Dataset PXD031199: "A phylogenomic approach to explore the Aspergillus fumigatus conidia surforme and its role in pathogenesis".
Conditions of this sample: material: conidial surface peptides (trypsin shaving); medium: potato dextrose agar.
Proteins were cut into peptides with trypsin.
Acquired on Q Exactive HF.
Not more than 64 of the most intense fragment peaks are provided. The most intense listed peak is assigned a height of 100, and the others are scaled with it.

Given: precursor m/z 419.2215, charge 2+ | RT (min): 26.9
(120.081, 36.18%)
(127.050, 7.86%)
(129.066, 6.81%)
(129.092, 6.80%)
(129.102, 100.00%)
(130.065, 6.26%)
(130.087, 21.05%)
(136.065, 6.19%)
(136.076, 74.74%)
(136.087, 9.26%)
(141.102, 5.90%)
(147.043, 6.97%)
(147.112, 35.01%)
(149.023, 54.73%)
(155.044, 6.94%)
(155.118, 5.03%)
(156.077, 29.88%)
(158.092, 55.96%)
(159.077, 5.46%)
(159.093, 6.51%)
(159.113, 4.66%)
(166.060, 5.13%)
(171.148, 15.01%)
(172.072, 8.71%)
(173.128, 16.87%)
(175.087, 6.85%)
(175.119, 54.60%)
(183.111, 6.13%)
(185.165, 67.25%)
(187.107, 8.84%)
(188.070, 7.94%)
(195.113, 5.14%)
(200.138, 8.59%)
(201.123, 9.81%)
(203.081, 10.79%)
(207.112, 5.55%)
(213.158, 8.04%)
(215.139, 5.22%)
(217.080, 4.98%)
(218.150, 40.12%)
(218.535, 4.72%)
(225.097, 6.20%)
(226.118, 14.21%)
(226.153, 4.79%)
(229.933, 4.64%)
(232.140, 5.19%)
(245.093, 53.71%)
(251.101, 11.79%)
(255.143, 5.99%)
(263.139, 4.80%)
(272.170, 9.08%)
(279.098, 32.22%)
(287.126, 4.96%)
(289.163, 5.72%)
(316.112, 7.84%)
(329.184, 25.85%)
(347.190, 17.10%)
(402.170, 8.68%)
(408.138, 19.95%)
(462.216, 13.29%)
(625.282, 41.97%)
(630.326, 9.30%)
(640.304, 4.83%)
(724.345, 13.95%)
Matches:
* LVYDEAK [99%]
Modified residues: none
Molecular formula: C38H60N8O13
Error: +0.6 ppm
Bond coverage: 6 of 6
Neutral mass: 836.428 Da
Termini: one end was not made by the enzyme
Fragment assignments:
129.102 y1-H2O
130.087 y1-NH3
136.076 imm Y
147.112 y1
185.165 a2
200.138 y2-H2O
201.123 y2-NH3
213.158 b2
218.150 y2
316.112 internal DEA
329.184 y3-H2O
347.190 y3
408.138 internal YDE
462.216 y4
625.282 y5
724.345 y6